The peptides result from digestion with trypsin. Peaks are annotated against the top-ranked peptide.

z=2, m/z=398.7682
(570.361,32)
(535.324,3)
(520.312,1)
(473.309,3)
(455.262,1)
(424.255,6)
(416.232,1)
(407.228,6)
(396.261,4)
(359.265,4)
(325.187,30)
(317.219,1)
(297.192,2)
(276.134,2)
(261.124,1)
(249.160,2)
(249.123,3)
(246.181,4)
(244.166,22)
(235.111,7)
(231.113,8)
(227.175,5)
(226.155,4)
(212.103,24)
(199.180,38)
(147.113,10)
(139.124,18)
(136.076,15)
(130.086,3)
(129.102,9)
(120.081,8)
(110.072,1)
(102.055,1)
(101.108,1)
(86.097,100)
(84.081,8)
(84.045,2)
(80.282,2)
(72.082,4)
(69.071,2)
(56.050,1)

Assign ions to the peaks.
y1 +K at 147.113, y2 +V at 246.181, y3 +I at 359.265, y4 +N at 473.309, y5 +P at 570.361, b2 +II at 227.175, y1-H2O at 129.102, y1-NH3 at 130.086, a2 at 199.180, int(PN) at 212.103, int(IPN) at 325.187, int(PNIV) at 424.255, imm. V at 72.082, imm. K-NH3 at 84.081, imm. L/I at 86.097, imm. K at 101.108

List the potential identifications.
IIPNIVK
Estimated probability: 99%

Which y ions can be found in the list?
y1, y2, y3, y4 and y5.

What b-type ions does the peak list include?
b2.

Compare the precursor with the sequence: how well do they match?
The error is 0.0 ppm relative to the theoretical m/z of 398.7682.

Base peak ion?
m/z 86.097 is due to imm. L/I, that is, the immonium ion of leucine or isoleucine.